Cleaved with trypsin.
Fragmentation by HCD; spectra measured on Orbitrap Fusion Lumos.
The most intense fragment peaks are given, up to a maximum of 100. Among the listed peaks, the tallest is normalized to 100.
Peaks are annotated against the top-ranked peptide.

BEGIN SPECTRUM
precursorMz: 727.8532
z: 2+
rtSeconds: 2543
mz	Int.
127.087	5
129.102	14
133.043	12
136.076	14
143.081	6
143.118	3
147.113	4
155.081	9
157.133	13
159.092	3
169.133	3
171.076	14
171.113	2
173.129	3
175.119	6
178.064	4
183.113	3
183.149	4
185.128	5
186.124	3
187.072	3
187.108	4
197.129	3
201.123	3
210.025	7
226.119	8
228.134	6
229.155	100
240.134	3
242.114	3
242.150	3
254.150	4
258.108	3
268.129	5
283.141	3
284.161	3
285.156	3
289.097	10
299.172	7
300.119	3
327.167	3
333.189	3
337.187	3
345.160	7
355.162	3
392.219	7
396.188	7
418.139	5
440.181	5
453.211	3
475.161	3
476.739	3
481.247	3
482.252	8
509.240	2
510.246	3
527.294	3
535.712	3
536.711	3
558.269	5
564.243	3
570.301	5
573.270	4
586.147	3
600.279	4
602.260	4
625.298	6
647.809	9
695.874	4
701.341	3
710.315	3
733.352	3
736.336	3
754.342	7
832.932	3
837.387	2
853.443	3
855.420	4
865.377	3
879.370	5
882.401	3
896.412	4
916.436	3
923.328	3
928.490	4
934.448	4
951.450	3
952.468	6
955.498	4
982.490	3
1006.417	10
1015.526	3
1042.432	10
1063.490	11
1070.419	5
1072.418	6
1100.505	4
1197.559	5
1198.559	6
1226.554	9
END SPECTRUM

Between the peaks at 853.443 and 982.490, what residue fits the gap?
Gap 129.047: glutamate (E), residue mass 129.043.

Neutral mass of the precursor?
Taking the proton mass 1.00728 off the m/z and then multiplying by 2 gives 1453.692 Da.

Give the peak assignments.
* 229.155 = y2
* 392.219 = y3
* 853.443 = y7
* 982.490 = y8
* 185.128 = b2
* 345.160 = b3
* 602.260 = b5
* 934.448 = b8
* 1063.490 = b9
* 1226.554 = b10
* 916.436 = b8-H2O
* 157.133 = a2
* 1198.559 = a10
* 418.139 = C[+57.0215]QE internal
* 440.181 = FEY internal
* 475.161 = C[+57.0215]QEG internal
* 133.043 = C(cam) immonium
* 136.076 = Y immonium

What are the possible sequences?
* AIC[+57.0215]QEGKFEYPI (0.99)

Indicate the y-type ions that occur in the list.
y2, y3, y7 and y8.